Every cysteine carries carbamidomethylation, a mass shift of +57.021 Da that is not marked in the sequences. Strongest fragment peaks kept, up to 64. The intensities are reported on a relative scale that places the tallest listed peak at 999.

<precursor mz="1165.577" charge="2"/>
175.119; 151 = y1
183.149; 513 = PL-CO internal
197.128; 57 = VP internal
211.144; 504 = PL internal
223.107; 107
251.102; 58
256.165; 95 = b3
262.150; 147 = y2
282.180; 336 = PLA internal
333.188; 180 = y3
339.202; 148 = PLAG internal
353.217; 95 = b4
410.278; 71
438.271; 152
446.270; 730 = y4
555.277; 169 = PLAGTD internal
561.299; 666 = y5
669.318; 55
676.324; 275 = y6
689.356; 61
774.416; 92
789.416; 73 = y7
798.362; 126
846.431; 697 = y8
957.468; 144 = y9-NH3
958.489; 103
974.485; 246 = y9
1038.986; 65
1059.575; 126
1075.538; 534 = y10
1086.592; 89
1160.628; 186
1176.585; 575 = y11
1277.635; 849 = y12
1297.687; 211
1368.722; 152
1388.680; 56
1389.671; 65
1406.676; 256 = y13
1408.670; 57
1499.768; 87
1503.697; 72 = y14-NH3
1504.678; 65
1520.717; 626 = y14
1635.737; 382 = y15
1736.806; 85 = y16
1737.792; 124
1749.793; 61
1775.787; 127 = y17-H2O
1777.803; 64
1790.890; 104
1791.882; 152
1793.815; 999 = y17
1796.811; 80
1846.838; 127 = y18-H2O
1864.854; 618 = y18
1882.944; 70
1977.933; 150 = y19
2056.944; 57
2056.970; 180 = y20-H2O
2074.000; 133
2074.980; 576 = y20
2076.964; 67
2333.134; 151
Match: GVVPLAGTDNETTTQGLDDLASR
P(correct): 0.99
Other contenders: none
Elemental formula: C96H160N28O39; Cleavages seen: 20 of 22; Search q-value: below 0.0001; Precursor neutral mass: 2329.139 Da; Order taken from the database: G1-V3

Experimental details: Sample source (organism): Schistosoma mansoni. Recorded for this sample: material: male head; time: adult, 45 days after mouse infection; sex: male. Digestion enzyme: trypsin.